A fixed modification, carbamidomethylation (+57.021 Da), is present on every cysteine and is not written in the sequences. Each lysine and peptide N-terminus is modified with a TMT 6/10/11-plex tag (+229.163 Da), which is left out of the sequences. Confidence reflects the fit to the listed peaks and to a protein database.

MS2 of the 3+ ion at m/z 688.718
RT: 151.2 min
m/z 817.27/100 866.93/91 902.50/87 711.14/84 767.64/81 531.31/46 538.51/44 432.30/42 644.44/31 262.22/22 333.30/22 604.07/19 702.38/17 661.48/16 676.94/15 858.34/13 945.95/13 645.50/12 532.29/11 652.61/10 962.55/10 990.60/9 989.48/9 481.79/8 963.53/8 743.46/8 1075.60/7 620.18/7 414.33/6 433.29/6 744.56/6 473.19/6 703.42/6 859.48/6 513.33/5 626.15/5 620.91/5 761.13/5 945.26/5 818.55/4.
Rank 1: LGASGSPYLMDVLVVASR
Chance of being right: 0.99
Modified residues: only the fixed ones
Elemental formula: C89[13C]4H155N22[15N]O27S
Theoretical neutral mass: 2063.1288 Da
Backbone bonds with an ion: 11 of 17
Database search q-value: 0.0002
Stretches of unproven order: L1-S6, P7-Y8
Fragment matches:
  262.22 y2
  333.30 y3
  414.33 y4-H2O
  432.30 y4
  433.29 y4 iso1
  481.79 b8++
  513.33 y5-H2O
  531.31 y5
  532.29 y5 iso1
  538.51 b9++
  604.07 b10++
  644.44 y6
  645.50 y6 iso1
  652.61 b11-H2O++
  661.48 b11++
  702.38 b6
  703.42 b6 iso1
  711.14 b12++
  743.46 y7
  767.64 b13++
  817.27 b14++
  866.93 b15++
  945.95 b17++
  962.55 b8
  989.48 y9
  1075.60 b9

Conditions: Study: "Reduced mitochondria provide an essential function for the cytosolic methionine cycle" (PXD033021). Origin (species): Paratrimastix pyriformis. Sample conditions: material: cells; tmt channels: differential centrifugation subcellular fractions (LOPIT). The proteins were cleaved with trypsin. MS instrument: Orbitrap Fusion | fragmentation: CID. Fragments were measured at unit resolution, so match them within 0.5 m/z.